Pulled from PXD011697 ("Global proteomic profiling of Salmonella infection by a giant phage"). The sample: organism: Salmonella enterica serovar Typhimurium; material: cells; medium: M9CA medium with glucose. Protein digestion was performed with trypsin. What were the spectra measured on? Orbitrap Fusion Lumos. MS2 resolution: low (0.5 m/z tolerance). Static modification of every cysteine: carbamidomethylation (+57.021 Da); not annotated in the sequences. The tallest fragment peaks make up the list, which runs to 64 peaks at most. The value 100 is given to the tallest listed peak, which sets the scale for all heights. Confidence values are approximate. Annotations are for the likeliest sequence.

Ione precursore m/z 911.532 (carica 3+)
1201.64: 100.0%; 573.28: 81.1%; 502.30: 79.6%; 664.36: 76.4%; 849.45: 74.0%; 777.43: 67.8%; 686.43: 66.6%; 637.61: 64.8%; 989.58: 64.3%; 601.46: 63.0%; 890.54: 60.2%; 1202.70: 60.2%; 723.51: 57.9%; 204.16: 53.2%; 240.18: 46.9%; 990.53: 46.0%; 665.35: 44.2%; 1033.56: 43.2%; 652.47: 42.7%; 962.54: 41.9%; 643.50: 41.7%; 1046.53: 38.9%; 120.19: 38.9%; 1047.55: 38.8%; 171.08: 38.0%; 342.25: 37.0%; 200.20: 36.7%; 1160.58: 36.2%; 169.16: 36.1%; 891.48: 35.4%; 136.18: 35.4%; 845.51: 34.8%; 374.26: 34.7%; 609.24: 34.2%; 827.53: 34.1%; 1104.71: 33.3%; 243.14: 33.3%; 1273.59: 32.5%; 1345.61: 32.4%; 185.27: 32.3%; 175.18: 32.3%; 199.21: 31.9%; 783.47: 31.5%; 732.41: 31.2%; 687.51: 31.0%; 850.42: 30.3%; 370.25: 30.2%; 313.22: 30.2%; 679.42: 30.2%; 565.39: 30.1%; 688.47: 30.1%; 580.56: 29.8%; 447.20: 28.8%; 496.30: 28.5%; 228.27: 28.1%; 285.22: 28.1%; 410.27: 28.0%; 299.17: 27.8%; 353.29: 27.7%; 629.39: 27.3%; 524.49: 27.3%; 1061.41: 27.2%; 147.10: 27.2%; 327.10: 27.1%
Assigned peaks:
136.18 → immonium Y
147.10 → y(1)
199.21 → a(2)
204.16 → y(2)
299.17 → y(3)-H2O
313.22 → a(3)
374.26 → y(4)
410.27 → b(4)-H2O
502.30 → y(6)
565.39 → b(5)
573.28 → y(7)
580.56 → b(11)^2
601.46 → y(13)^2
637.61 → b(13)^2
664.36 → b(6)
686.43 → y(8)
687.51 → y(8) M+1
777.43 → b(7)
849.45 → y(9)
850.42 → y(9) M+1
890.54 → b(8)
891.48 → b(8) M+1
962.54 → y(10)
989.58 → b(9)
990.53 → b(9) M+1
1033.56 → y(11)
1046.53 → b(10)
1104.71 → y(12)
1201.64 → y(13)
1202.70 → y(13) M+1
1345.61 → y(15)
First choice: LLNSHVLIVGLGGLGSPAALYLAGAGIGK with an M+1 precursor
Posterior probability: 85%
Next best: LLDSHVLIVGLGGLGSPAALYLAGAGIGK, probability 5%
The fragments do not clearly separate these candidates.
Chemical formula: C126H211N33O34; Theoretical neutral mass: 2730.5796 Da; Share of listed intensity explained: 57%; Bond coverage: 20 of 28